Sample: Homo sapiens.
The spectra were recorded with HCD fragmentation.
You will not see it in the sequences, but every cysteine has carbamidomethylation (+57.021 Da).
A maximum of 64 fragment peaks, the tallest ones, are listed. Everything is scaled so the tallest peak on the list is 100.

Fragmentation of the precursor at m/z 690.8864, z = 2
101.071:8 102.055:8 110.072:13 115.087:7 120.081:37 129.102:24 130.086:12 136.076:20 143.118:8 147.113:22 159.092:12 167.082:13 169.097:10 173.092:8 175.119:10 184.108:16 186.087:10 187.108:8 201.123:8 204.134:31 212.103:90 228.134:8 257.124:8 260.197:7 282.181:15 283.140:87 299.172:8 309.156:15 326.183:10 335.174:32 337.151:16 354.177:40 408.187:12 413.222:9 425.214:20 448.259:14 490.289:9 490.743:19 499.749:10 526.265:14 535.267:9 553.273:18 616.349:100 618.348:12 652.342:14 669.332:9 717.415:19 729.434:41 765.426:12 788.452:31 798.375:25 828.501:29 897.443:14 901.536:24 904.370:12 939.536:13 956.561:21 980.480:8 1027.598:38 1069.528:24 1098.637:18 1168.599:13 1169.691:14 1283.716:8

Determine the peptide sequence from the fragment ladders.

The precursor has m/z 690.8864 and charge 2+, which gives a neutral mass of 1379.758 Da.

y series, C-terminal end first, starting from the mass of water plus a proton (19.018):
y1 147.113: +128.095 = K
y2 204.134: +57.021 = G
y3 335.174: +131.040 = M
y4 448.259: +113.085 = L/I
y6 616.349: +168.090 = tentatively A + P, order unknown
y7 729.434: +113.085 = L/I
y8 828.501: +99.067 = V
y9 956.561: +128.060 = Q
y10 1027.598: +71.037 = A
y11 1098.637: +71.039 = A
y13 1283.716: +185.079 = tentatively A + N, or G + Q, order unknown
Intact peptide (MH+) less the final y ion: 97.05 = P

b ions, from the N-terminus, starting at a proton (1.007):
b2 212.103: +211.096 = tentatively N + P, order unknown
b3 283.140: +71.037 = A
b4 354.177: +71.037 = A
b5 425.214: +71.037 = A
b6 553.273: +128.059 = Q
b7 652.342: +99.069 = V
b8 765.426: +113.084 = L/I

The complement of y 1283.716 lies 114.05 from b 212.103: N

Sequence with mass gaps: PNAAAQVL[168.090 Da]LMGK. Each L may be isoleucine.

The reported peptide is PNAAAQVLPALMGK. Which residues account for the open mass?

168.090 = PA (calculated 168.090)
The whole peptide comes to 1379.760 Da, against 1379.758 measured.

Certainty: near certain
Fragment matches:
ion	m/z
y1 +K	147.11
y2 +G	204.13
y3 +M	335.17
y4 +L	448.26
y6 +PA	616.35
y7 +L	729.43
y8 +V	828.50
y9 +Q	956.56
y10 +A	1027.60
y11 +A	1098.64
y13 +NA	1283.72
b2 +PN	212.10
b3 +A	283.14
b4 +A	354.18
b5 +A	425.21
b6 +Q	553.27
b7 +V	652.34
b8 +L	765.43
y1-H2O	129.10
y1-NH3	130.09
y2-NH3	187.11
y9-NH3	939.54
b4-NH3	337.15
b5-NH3	408.19
b6-H2O	535.27
a2	184.11
a4	326.18
internal PA	169.10
internal NA	186.09
internal QV	228.13
internal NAA	257.12
internal LPA	282.18
internal AQV	299.17
internal PALM	413.22
Imm-Q	101.07